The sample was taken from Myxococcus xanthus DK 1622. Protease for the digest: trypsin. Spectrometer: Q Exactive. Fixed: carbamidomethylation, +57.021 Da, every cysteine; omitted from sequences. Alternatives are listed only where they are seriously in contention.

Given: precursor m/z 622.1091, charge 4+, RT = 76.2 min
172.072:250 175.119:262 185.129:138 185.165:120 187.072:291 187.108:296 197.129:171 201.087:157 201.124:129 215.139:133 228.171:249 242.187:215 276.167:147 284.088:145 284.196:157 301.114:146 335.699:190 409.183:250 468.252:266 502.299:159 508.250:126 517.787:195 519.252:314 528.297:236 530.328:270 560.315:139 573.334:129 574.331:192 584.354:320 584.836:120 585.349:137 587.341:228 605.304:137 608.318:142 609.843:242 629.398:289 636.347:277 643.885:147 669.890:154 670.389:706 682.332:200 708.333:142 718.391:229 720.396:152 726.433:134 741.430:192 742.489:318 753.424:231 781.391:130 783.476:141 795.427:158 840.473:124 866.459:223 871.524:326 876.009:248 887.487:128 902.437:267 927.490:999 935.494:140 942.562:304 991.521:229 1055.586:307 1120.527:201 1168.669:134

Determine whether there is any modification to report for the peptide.
Modified: yes (deamidation on N4).

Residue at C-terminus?
The residue is lysine (K).

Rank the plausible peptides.
VKVN(deam)GHVAEVLAVLKGEAPAAGGAVK
Chance of being right: 0.95

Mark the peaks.
502.30,y6
573.33,y7
670.39,y8
335.70,y8 2+
741.43,y9
927.49,y11
1055.59,y12
528.30,y12 2+
1168.67,y13
584.84,y13 2+
669.89,y15 2+
726.43,y16 2+
876.01,y19 2+
720.40,y23 3+
753.42,y24 3+
228.17,b2
636.35,b6
935.49,b9
468.25,b9 2+
517.79,b10 2+
574.33,b11 2+
609.84,b12 2+
718.39,b7-NH3
185.13,internal-LA
187.07,internal-GE
201.09,internal-AE
242.19,internal-LK
284.20,internal-VLA
409.18,internal-VN(deam)GH

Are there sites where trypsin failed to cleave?
The chain stayed uncut after K2 and K15, which makes 2.